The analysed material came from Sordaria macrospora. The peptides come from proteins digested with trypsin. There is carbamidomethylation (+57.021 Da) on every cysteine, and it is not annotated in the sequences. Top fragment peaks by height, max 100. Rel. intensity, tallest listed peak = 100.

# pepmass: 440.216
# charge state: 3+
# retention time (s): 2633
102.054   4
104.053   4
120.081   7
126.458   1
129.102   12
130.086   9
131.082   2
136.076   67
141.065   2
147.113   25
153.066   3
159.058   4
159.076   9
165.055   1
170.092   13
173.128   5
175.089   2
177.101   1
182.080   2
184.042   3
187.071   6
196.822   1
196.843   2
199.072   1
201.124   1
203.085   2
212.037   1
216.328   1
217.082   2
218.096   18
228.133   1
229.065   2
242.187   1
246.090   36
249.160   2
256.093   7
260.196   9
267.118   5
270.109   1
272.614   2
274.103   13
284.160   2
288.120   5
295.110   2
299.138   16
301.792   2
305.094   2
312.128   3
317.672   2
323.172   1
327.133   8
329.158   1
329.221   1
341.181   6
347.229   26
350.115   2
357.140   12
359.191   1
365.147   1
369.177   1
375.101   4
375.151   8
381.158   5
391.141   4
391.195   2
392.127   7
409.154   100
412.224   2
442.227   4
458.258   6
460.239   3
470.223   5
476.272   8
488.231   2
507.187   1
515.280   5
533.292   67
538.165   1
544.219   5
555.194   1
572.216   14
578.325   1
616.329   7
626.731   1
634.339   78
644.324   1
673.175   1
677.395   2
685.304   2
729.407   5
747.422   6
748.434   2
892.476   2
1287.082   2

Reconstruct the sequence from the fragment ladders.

At charge 3+, a precursor m/z of 440.216 gives a neutral mass of 1317.626 Da.

y series, C-terminal end first, starting from the mass of water plus a proton (19.018):
y1 147.113: +128.095 = K
y2 260.196: +113.083 = L/I
y3 347.229: +87.033 = S
y4 476.272: +129.043 = E
y5 533.292: +57.020 = G
y6 634.339: +101.047 = T
y7 747.422: +113.083 = L/I
Mass difference, last y ion to MH+: 571.21 = a gap of unknown composition

With a proton (1.007) as the starting point, the b ladder from the N-terminus reads:
b2 246.090: +245.083 = possibly M + N
b3 409.154: +163.064 = Y
b4 572.216: +163.062 = Y
b5 685.304: +113.088 = L/I

What the steps support is [245.083]YYLTGESLK; they leave the rest open. L is written for L/I.

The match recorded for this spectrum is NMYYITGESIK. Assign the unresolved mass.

The gap of 245.083 is NM, calculated 245.083.
Total: 1317.627 Da calculated, 1317.626 Da from the precursor.

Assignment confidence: 0.99
Annotated peaks: 147.113 = y1+, 260.196 = y2+, 347.229 = y3+, 476.272 = y4+, 533.292 = y5+, 634.339 = y6+, 317.672 = y6++, 747.422 = y7+, 246.090 = b2+, 409.154 = b3+, 572.216 = b4+, 685.304 = b5+, 129.102 = y1-H2O+, 130.086 = y1-NH3+, 242.187 = y2-H2O+, 329.221 = y3-H2O+, 458.258 = y4-H2O+, 515.280 = y5-H2O+, 616.329 = y6-H2O+, 729.407 = y7-H2O+, 892.476 = y8-H2O+, 229.065 = b2-NH3+, 391.141 = b3-H2O+, 392.127 = b3-NH3+, 555.194 = b4-NH3+, 218.096 = a2+, 381.158 = a3+, 544.219 = a4+, 131.082 = internal-TG-CO, 141.065 = internal-TG-H2O, 159.076 = internal-TG, 173.128 = internal-SI-CO, 187.071 = internal-GE, 199.072 = internal-ES-H2O, 201.124 = internal-SI, 217.082 = internal-ES, 256.093 = internal-GES-H2O, 270.109 = internal-TGE-H2O, 274.103 = internal-GES, 288.120 = internal-TGE, 295.110 = internal-MY, 299.138 = internal-YY-CO, 327.133 = internal-YY, 375.151 = internal-TGES, 102.054 = immonium E, 104.053 = immonium M, 136.076 = immonium Y